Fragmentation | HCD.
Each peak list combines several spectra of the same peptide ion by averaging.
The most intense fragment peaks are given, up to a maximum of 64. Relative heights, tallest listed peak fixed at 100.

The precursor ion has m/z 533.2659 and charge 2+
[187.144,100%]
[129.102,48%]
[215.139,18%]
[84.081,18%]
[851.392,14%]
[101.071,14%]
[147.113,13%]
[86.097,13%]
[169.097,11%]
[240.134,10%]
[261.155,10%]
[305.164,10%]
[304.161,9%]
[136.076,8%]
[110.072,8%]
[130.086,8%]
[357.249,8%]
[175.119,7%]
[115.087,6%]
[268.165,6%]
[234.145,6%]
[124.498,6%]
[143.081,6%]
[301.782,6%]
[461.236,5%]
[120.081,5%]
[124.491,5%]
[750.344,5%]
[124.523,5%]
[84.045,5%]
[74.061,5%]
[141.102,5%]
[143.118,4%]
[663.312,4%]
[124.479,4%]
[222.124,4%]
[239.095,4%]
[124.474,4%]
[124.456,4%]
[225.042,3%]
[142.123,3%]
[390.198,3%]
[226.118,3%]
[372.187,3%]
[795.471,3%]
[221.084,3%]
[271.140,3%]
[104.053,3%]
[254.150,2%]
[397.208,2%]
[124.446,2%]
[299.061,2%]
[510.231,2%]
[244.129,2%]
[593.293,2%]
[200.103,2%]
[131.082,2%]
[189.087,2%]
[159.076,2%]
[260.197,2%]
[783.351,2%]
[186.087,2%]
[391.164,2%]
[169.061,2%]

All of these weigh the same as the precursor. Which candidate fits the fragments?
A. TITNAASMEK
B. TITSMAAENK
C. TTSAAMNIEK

The peptide is TITSMAAENK (B).

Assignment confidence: 99%
Fragment annotation:
74.061 → a1
84.045 → imm(E-H2O)
84.081 → imm(K-NH3)
86.097 → imm(L/I)
104.053 → imm(M)
115.087 → internal AA-CO
129.102 → y1-H2O
130.086 → y1-NH3
143.081 → internal AA
147.113 → y1
187.144 → a2
189.087 → internal TS
215.139 → b2
244.129 → y2-NH3
261.155 → y2
372.187 → y3-H2O
390.198 → y3
391.164 → internal TSMA
461.236 → y4
663.312 → y6
750.344 → y7
851.392 → y8